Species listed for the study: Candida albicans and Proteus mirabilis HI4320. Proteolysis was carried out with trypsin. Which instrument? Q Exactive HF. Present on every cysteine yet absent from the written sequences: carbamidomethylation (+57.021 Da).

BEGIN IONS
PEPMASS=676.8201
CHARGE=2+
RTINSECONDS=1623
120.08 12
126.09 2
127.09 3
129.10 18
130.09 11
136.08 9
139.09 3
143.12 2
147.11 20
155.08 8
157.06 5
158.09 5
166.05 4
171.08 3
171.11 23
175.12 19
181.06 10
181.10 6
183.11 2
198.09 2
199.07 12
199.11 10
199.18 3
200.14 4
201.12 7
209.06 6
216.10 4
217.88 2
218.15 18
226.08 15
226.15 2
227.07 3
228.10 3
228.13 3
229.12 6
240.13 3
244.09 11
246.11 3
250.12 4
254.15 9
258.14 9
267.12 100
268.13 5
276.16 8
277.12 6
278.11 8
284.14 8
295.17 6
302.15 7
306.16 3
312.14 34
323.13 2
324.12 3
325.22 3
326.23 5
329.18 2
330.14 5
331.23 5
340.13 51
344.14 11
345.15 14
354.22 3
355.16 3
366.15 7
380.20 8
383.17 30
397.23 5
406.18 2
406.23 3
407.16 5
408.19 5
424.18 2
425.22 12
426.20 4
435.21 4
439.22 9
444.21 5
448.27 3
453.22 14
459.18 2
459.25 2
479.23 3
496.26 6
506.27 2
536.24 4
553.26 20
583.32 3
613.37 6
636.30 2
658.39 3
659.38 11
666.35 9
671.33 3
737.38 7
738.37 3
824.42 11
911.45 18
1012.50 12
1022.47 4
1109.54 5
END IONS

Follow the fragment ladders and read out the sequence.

The 2+ precursor ion, m/z 676.8201, has neutral mass 1351.626 Da.

y fragments, read from the C-terminus, starting with one water and one proton (19.018):
y1 147.11: +128.09 = K
y2 276.16: +129.05 = E
y3 439.22: +163.06 = Y
y4 553.26: +114.04 = N
y5 666.35: +113.09 = L/I
y6 737.38: +71.03 = A
y7 824.42: +87.04 = S
y8 911.45: +87.03 = S
y9 1012.50: +101.05 = T
y10 1109.54: +97.04 = P
Mass difference, last y ion to MH+: 243.09 = a gap, perhaps D + Q, or E + N, or G + W

So far the sequence reads [243.09]PTSSALNYEK, with masses in place of the unread parts. L = Leu or Ile.

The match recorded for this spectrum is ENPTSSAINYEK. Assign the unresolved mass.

243.09 = EN (calculated 243.086)
Whole peptide: calculated 1351.626 Da, measured 1351.626.

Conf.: very high
Fragment assignments:
129.10	y1-H2O
130.09	y1-NH3
136.08	imm Y
147.11	y1
216.10	a2
226.08	b2-H2O
227.07	b2-NH3
228.10	internal SSA-H2O
244.09	b2
246.11	internal SSA
258.14	y2-H2O
276.16	y2
323.13	b3-H2O
324.12	b3-NH3
407.16	internal NYE
424.18	b4-H2O
439.22	y3
444.21	internal PTSSA
536.24	y4-NH3
553.26	y4
666.35	y5
737.38	y6
824.42	y7
911.45	y8
1012.50	y9
1109.54	y10